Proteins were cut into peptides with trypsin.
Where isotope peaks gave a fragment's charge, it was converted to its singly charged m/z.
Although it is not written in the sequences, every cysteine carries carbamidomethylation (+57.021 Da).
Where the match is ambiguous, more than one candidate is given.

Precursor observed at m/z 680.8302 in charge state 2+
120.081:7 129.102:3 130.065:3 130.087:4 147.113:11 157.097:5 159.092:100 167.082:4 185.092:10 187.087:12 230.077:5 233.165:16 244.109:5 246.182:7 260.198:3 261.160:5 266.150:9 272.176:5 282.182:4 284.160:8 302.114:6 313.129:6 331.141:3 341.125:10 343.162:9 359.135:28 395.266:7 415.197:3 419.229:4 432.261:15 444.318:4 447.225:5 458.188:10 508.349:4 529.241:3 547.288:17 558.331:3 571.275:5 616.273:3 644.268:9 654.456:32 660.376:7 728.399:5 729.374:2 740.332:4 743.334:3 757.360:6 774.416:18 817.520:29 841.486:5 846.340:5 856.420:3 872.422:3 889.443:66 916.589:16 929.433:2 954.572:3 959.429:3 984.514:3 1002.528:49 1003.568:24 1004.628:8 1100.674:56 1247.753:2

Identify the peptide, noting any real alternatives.
1. DGWLDNIDWVK, 0.99

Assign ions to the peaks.
- y1-18, 129.102
- y1-17, 130.087
- y1, 147.113
- Imm-W, 159.092
- internal DN, 230.077
- internal GW, 244.109
- y2, 246.182
- internal DW, 302.114
- a3, 331.141
- b3-18, 341.125
- internal LDN, 343.162
- b3, 359.135
- internal WLD, 415.197
- y3, 432.261
- internal DNID, 458.188
- internal WLDN, 529.241
- y4, 547.288
- y5, 660.376
- y6, 774.416
- y7-17, 872.422
- y7, 889.443
- y8-18, 984.514
- y8, 1002.528

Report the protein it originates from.
CD2 antigen cytoplasmic tail-binding protein 2 homolog (LOC118274300, A0A2H1VR29, Spodoptera frugiperda), residues 96 to 106; it is shared, with other genes numbering 1.

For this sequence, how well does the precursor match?
Referenced to the computed m/z of 680.8302, the error is -0.1 ppm.

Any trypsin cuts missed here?
Zero.

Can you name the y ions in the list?
y1, y2, y3, y4, y5, y6, y7 and y8.